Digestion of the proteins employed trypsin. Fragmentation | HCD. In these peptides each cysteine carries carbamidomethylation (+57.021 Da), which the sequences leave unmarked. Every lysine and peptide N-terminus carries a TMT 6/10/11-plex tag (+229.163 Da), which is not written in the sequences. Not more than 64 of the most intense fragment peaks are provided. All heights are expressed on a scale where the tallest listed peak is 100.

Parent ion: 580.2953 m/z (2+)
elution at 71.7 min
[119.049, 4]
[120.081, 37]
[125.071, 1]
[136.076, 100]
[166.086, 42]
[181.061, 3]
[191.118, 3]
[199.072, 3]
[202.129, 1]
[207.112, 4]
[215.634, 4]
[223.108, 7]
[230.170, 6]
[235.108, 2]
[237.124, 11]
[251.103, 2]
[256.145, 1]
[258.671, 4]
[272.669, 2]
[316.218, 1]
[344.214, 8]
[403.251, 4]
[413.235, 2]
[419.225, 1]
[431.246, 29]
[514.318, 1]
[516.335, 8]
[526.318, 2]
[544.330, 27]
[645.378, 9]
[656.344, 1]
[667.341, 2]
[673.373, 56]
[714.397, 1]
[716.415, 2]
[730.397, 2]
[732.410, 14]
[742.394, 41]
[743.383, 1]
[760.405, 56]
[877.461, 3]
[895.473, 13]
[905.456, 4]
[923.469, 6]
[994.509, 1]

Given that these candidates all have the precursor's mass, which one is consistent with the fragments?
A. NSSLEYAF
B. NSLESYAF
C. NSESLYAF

The answer is B. The number of matched b and y ions is 7 for A, 9 for B and 7 for C.

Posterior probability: 0.99
Assignments: 166.086 = y1, 237.124 = y2, 344.214 = b1, 431.246 = b2, 544.330 = b3, 673.373 = b4, 760.405 = b5, 923.469 = b6, 994.509 = b7, 413.235 = b2-H2O, 526.318 = b3-H2O, 656.344 = b4-NH3, 742.394 = b5-H2O, 743.383 = b5-NH3, 905.456 = b6-H2O, 316.218 = a1, 403.251 = a2, 516.335 = a3, 645.378 = a4, 732.410 = a5, 895.473 = a6, 207.112 = internal YA-CO, 223.108 = internal SY-CO, 235.108 = internal YA, 251.103 = internal SY, 120.081 = imm(F), 136.076 = imm(Y), 230.170 = cleaved tag